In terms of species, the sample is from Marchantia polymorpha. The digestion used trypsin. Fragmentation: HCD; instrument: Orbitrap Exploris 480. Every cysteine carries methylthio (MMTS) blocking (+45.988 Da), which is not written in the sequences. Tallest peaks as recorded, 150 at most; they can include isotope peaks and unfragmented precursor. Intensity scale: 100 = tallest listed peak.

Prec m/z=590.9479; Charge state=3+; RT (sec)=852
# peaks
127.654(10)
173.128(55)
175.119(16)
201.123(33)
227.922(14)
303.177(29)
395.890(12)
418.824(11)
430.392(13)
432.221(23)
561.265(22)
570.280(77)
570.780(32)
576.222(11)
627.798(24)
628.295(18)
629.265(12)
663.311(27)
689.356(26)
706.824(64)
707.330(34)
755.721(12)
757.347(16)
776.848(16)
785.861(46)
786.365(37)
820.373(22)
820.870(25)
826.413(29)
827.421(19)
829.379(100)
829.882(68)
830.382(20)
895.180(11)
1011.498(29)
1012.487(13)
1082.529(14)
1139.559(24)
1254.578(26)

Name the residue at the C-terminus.
Arginine, i.e. R.

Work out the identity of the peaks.
829.379 y16++ | 570.280 y10++ | 829.882 y16++ 13C | 706.824 y13++ | 173.128 a2 | 785.861 y15++ | 786.365 y15++ 13C | 707.330 y13++ 13C | 201.123 b2 | 570.780 y10++ 13C | 1011.498 y8 | 826.413 y6 | 303.177 y2 | 663.311 y12++ | 689.356 y5 | 1254.578 y11 | 820.870 y16-NH3++ | 627.798 y11++ | 1139.559 y10 | 432.221 y3 | 561.265 y4 | 820.373 y16-H2O++ | 830.382 y16++ 13C2 | 827.421 y6 13C | 628.295 y11++ 13C | 757.347 y14++ | 776.848 y15-H2O++ | 175.119 y1 | 1082.529 y9

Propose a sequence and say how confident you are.
ISGTSADGAGQHKEEQR (very strong, 99%)

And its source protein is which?
Uncharacterized protein (AXG93_1520s1430, A0A176VGD1), residues 557 to 573; it is shared, with other genes numbering 1.

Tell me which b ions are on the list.
b2.

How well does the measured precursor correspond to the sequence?
A theoretical m/z of 590.9504 puts the error at -4.2 ppm.